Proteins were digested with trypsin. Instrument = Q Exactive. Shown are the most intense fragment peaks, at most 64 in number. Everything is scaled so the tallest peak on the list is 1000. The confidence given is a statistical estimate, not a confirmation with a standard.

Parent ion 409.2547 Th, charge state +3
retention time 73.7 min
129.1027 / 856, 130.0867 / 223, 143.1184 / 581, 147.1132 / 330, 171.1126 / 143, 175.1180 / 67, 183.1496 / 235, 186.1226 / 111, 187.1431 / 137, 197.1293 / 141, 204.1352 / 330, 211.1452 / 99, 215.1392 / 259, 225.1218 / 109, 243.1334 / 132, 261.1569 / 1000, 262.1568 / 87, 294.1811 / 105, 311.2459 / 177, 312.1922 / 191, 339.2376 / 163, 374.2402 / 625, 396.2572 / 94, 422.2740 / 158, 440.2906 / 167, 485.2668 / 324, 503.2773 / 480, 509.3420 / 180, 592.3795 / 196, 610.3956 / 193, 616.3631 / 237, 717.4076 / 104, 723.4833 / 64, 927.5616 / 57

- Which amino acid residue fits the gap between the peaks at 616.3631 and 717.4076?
  The step is 101.0445; threonine (T) has residue mass 101.0477 and matches it.

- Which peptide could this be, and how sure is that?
  * GIKPITLELGGK: near certain, 99%

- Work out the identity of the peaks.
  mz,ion
261.1569,y3
129.1027,y1-H2O
374.2402,y4
143.1184,a2
503.2773,y5
147.1132,y1
204.1352,y2
485.2668,y5-H2O
215.1392,int(IT)
616.3631,y6
183.1496,int(PI-CO)
130.0867,y1-NH3
592.3795,b6-H2O
610.3956,b6
312.1922,int(PIT)
509.3420,b5
440.2906,int(KPIT)
339.2376,int(IKP)
171.1126,b2
197.1293,int(IT-H2O)
187.1431,int(IT-CO)
243.1334,int(LE)
186.1226,y2-H2O
225.1218,int(LE-H2O)
294.1811,int(PIT-H2O)
717.4076,y7
211.1452,int(PI)
396.2572,b4
723.4833,b7
927.5616,y9

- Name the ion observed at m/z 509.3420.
  Peak m/z 509.3420 -> b5: the first 5 residues (GIKPI), charge 1+.

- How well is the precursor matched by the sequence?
  Error in ppm: -1.5 (calculated m/z 409.2553).

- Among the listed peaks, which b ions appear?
  b2, b4, b5, b6 and b7.